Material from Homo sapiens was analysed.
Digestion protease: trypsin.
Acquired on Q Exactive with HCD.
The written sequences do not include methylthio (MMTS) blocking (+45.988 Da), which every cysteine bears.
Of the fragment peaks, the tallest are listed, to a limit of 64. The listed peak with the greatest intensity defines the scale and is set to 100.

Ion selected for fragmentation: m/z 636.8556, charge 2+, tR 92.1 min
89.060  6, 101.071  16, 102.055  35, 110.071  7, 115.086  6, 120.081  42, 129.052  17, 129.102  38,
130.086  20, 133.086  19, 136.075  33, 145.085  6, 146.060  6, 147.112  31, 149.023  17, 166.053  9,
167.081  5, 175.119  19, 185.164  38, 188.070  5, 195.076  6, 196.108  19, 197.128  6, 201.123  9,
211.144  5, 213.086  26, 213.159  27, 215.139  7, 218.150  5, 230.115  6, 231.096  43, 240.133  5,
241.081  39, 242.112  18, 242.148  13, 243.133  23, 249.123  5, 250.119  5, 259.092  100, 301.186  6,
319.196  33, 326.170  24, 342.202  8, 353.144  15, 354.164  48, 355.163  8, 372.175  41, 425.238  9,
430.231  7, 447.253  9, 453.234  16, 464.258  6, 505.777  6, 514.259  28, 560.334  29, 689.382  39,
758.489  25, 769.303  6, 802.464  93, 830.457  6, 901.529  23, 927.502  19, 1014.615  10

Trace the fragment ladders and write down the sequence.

Precursor: m/z 636.8556; charge: 2+; neutral mass: 1271.697 Da.

y series (read from the C-terminus; start 19.018, water plus a proton):
y1 147.112: +128.094 = K
y2 218.150: +71.038 = A
y3 319.196: +101.046 = T
y4 447.253: +128.057 = Q
y5 560.334: +113.081 = L/I
y6 689.382: +129.048 = E
y7 802.464: +113.082 = L/I
y8 901.529: +99.065 = V
y9 1014.615: +113.086 = L/I
From: last y ion; to: whole peptide (MH+); difference: 258.09 = maybe E + E

We read the b series from the N-terminus, starting from a proton (1.007):
b2 259.092: +258.085 = maybe E + E
b3 372.175: +113.083 = L/I

These singly charged ions give only part of the sequence: [258.085 Da]LVLELQTAK. L is written for L/I.

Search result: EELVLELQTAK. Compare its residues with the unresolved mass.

Gap 258.085 -> EE (258.085)
Calculated mass 1271.697 Da; observed 1271.697 Da.

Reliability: 99%
Assignments: 147.112 (y1); 218.150 (y2); 319.196 (y3); 447.253 (y4); 560.334 (y5); 689.382 (y6); 802.464 (y7); 901.529 (y8); 1014.615 (y9); 259.092 (b2); 372.175 (b3); 129.102 (y1-H2O); 130.086 (y1-NH3); 201.123 (y2-NH3); 301.186 (y3-H2O); 430.231 (y4-NH3); 241.081 (b2-H2O); 354.164 (b3-H2O); 453.234 (b4-H2O); 102.055 (a1); 231.096 (a2); 185.164 (int. LV-CO); 213.159 (int. LV); 215.139 (int. EL-CO); 230.115 (int. QT); 242.148 (int. LQ); 243.133 (int. EL); 342.202 (int. ELV); 101.071 (immonium Q)